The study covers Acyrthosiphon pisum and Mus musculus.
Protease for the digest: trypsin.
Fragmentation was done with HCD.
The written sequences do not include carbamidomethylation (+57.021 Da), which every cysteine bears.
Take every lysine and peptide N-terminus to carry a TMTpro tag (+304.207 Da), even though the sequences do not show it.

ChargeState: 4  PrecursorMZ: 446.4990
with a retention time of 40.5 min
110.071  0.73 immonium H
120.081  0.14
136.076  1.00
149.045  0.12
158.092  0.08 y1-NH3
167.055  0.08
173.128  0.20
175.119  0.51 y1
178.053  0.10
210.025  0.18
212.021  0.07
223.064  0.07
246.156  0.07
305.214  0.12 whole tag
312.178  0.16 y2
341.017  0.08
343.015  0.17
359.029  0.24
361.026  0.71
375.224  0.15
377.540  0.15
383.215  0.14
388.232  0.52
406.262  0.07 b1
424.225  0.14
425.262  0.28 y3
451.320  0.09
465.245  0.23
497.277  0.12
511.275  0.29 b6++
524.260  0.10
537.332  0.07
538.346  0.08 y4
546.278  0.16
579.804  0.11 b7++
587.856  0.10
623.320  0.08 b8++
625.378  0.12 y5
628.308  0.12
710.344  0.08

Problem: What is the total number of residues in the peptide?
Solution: Its length is 12 residues.

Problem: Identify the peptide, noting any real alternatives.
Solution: TLCRGEHSILHR (almost certain, 99%)

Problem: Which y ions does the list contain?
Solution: y1, y2, y3, y4 and y5.

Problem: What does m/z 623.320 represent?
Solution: Identity of m/z 623.320: b8++ - the first 8 residues (TLCRGEHS), charge 2+.

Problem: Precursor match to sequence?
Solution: We calculate m/z 446.4984, so the error is +1.4 ppm.